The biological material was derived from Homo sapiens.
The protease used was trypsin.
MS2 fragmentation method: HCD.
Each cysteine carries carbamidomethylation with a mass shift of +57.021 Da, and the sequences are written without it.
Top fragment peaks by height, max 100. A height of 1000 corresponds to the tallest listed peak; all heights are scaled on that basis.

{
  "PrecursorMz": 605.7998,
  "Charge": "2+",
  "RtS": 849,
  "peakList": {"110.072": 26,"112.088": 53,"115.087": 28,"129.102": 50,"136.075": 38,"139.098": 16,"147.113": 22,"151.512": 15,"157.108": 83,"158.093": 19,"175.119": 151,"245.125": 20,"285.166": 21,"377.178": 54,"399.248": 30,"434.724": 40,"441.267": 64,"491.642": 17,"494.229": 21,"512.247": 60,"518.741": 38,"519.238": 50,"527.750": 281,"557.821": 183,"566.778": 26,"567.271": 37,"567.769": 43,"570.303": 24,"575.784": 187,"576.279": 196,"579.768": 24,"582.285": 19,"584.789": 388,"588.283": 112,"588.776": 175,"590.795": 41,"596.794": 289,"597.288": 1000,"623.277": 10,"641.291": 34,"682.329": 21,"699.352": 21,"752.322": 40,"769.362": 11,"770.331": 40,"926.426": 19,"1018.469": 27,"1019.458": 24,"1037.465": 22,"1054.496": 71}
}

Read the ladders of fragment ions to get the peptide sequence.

Converting the precursor at m/z 605.7998 (2+) to neutral mass gives 1209.585 Da.

y series (read from the C-terminus; start 19.018, water plus a proton):
y1 175.119: +156.101 = R
y 512.247: +337.128 = residues not identified by this step
y 641.291: +129.044 = E
y 770.331: +129.040 = E
y 926.426: +156.095 = R
y 1054.496: +128.070 = Q
From: last y ion; to: whole peptide (MH+); difference: 156.10 = R

Series: b; read from: N-terminus; start: a proton (1.007):
b2 285.166: +284.159 = a gap that could be Q + R
b3 441.267: +156.101 = R
b4 570.303: +129.036 = E
b5 699.352: +129.049 = E

From these steps alone: RQREE(337.128 Da)R.

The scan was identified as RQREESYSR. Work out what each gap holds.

SYS accounts for the 337.128 gap (calc. 337.127).
The whole peptide comes to 1209.585 Da, against 1209.585 measured.

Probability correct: 0.99
Labelled peaks: 597.288 [parent-17^2]; 596.794 [parent-18^2]; 527.750 [y8^2]; 175.119 [y1]; 157.108 [y1-18]; 1054.496 [y8]; 441.267 [b3]; 512.247 [y4]; 112.088 [imm R-17]; 519.238 [y8-17^2]; 752.322 [y6-18]; 770.331 [y6]; 136.075 [imm Y]; 518.741 [b8^2]; 641.291 [y5]; 1018.469 [b8-18]; 570.303 [b4]; 1019.458 [b8-17]; 1037.465 [y8-17]; 494.229 [y4-18]; 285.166 [b2]; 682.329 [b5-17]; 699.352 [b5]; 245.125 [y2-17]; 926.426 [y7]; 158.093 [y1-17]; 769.362 [b6-17]; 623.277 [y5-18]